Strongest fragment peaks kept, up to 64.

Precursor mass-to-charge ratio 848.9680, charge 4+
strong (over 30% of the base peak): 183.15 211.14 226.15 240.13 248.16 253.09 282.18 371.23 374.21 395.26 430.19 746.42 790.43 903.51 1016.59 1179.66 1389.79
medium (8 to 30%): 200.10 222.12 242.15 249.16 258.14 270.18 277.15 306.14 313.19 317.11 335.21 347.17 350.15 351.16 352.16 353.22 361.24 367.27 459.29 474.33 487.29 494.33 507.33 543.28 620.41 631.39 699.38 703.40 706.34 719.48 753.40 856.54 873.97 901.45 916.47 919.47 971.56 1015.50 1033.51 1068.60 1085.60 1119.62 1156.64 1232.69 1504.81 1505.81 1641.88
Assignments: 248.16 is y2 +TK | 361.24 is y3 +L | 474.33 is y4 +L | 703.40 is y6 +ND | 790.43 is y7 +S | 903.51 is y8 +I | 1016.59 is y9 +I | 1179.66 is y10 +Y | 1389.79 is y12 +PL | 1504.81 is y13 +D | 1641.88 is y14 +H | 258.14 is b2 +EK | 371.23 is b3 +I | 919.47 is b8 | 1033.51 is b9 +N | 240.13 is b2-H2O | 353.22 is b3-H2O | 277.15 is b5-NH3²⁺ | 699.38 is b6-H2O | 901.45 is b8-H2O | 1015.50 is b9-H2O | 183.15 is int. PL-CO | 200.10 is int. QA | 211.14 is int. PL | 226.15 is int. PK | 242.15 is int. IQ | 253.09 is int. HD | 282.18 is int. PLA | 313.19 is int. IQA | 317.11 is int. SND | 347.17 is int. QAF | 350.15 is int. AFM | 352.16 is int. VHD | 374.21 is int. PLY | 395.26 is int. PLAI | 430.19 is int. ISND | 487.29 is int. PLYI | 494.33 is int. PLAIV | 507.33 is int. PKPLA | 620.41 is int. PKPLAI | 631.39 is int. PLAIVH | 1505.81 is y13 13C
Match: EKIQAFMANPKPLAIVHDPLYIISNDLLTK [near certain, 99%]
Formula: C157H254N38O43S | Monoisotopic mass: 3391.8578 Da | Precursor error: -4.4 ppm | Explained intensity: 78% | Backbone bonds with an ion: 15 of 29 | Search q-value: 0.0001 | Protein's organism: Flavobacterium johnsoniae | Precursor neutral mass: 3391.843 Da | Residues whose order the peaks leave open: E1-K2, Q4-A8, P10-V16, P19-L20, N25-D26, T29-K30

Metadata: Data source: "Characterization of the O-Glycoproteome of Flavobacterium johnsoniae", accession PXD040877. Sampled organism(s): Flavobacterium johnsoniae UW101. Recorded for this sample: strain: UW101; material: soluble fraction; extract: SDS-PAGE gel bands, trypsin digest. The protease here was trypsin. Spectrometer: Orbitrap Fusion Lumos.